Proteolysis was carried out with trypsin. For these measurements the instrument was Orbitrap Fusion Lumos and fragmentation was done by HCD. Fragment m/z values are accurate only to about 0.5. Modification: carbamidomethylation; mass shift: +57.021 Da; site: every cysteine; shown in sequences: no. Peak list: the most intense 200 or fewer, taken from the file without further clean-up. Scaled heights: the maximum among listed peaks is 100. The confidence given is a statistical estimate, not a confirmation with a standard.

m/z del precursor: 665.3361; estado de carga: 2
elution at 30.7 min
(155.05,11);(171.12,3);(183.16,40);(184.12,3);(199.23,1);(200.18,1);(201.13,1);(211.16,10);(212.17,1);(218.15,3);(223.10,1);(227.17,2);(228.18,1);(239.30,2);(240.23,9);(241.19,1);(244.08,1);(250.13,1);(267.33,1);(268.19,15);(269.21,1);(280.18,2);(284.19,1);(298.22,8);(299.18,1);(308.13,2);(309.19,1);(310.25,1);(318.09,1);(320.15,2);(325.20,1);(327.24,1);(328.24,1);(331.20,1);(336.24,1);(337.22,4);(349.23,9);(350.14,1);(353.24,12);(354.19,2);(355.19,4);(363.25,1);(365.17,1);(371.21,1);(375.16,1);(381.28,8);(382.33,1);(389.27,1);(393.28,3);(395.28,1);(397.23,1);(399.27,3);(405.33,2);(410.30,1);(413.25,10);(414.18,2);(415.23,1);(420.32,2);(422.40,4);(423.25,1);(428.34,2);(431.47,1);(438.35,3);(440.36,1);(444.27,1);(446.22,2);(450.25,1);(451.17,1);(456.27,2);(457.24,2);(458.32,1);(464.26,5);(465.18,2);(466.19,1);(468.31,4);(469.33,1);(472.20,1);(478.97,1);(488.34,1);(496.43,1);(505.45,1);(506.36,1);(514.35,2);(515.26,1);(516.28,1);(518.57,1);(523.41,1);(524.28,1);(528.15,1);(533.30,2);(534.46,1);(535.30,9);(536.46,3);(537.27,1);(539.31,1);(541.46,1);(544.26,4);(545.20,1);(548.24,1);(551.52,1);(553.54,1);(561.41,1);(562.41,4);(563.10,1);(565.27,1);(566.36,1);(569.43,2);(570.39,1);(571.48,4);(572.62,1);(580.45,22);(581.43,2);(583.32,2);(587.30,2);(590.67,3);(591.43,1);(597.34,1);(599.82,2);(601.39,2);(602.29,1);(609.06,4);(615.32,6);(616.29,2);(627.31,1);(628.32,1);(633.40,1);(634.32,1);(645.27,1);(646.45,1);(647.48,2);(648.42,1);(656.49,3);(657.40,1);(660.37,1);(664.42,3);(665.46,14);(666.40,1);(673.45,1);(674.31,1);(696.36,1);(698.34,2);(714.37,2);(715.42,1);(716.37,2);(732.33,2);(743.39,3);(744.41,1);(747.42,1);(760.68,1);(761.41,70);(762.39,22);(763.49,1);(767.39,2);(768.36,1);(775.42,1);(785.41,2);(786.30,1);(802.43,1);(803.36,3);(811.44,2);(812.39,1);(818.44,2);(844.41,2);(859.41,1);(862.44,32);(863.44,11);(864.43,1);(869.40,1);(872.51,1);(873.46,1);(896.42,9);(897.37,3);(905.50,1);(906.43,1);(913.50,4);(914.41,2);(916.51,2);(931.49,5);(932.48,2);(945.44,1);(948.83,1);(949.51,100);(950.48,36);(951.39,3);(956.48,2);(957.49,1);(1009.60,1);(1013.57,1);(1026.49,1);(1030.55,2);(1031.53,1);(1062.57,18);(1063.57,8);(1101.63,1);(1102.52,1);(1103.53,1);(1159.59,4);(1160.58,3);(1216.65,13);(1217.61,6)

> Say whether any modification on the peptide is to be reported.
No, none.

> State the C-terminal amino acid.
Lysine, symbol K.

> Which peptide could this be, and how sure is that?
IGPISTPEADMAK
Chance of being right: 0.90

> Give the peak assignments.
218.15 = y2 | 349.23 = y3 | 464.26 = y4 | 535.30 = y5 | 761.41 = y7 | 862.44 = y8 | 949.51 = y9 | 1062.57 = y10 | 1159.59 = y11 | 580.45 = y11++ | 1216.65 = y12 | 171.12 = b2 | 268.19 = b3 | 381.28 = b4 | 468.31 = b5 | 743.39 = y7-H2O | 931.49 = y9-H2O | 240.23 = a3 | 353.24 = a4 | 656.49 = p-H2O++ | 350.14 = y3 isotope | 382.33 = b4 isotope | 465.18 = y4 isotope | 469.33 = b5 isotope | 536.46 = y5 isotope | 744.41 = y7-H2O isotope | 762.39 = y7 isotope | 863.44 = y8 isotope | 932.48 = y9-H2O isotope | 950.48 = y9 isotope | 1063.57 = y10 isotope | 1160.58 = y11 isotope | 1217.61 = y12 isotope

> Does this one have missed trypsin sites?
Zero missed sites.

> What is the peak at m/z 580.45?
m/z 580.45 = y11++; the last 11 residues (PISTPEADMAK), charge 2+.

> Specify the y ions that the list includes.
y2, y3, y4, y5, y7, y8, y9, y10, y11 and y12.

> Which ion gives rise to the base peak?
What appears at m/z 949.51 is y9, namely the last 9 residues (STPEADMAK), charge 1+.